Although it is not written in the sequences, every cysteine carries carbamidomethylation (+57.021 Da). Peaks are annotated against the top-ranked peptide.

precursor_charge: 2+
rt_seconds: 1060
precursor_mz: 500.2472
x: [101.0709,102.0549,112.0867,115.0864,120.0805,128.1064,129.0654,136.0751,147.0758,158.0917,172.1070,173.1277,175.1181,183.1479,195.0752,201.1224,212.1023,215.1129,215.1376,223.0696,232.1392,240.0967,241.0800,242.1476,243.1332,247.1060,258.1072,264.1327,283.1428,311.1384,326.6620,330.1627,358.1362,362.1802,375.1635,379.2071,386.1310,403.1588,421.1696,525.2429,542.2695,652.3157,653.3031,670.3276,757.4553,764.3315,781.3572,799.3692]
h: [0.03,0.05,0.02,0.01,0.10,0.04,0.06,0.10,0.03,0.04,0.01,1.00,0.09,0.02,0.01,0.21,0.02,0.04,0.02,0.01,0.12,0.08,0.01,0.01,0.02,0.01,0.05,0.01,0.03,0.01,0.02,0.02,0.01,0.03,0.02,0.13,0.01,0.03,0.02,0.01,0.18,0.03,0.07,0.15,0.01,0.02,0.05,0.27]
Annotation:
imm(Q)	101.07
imm(E)	102.05
imm(R-NH3)	112.09
imm(F)	120.08
imm(Y)	136.08
y1-NH3	158.09
a2	173.13
y1	175.12
b2	201.12
y2-NH3	215.11
LE-CO internal	215.14
y2	232.14
EQ-H2O internal	240.10
LE internal	243.13
EQ internal	258.11
YF-CO internal	283.14
YF internal	311.14
b3	330.16
y3-NH3	362.18
y3	379.21
EQY-H2O internal	403.16
EQY internal	421.17
y4-NH3	525.24
y4	542.27
y5-NH3	653.30
y5	670.33
y6-H2O	781.36
y6	799.37
Plausible peptides:
  SLEQYFGR | 0.99
Modified residues: none
Theoretical neutral mass: 998.4821 Da
Error: -2.3 ppm
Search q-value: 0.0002
Measured neutral mass: 998.480 Da

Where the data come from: Digestion enzyme: trypsin. The instrument was Q Exactive HF, and the fragmentation method was HCD.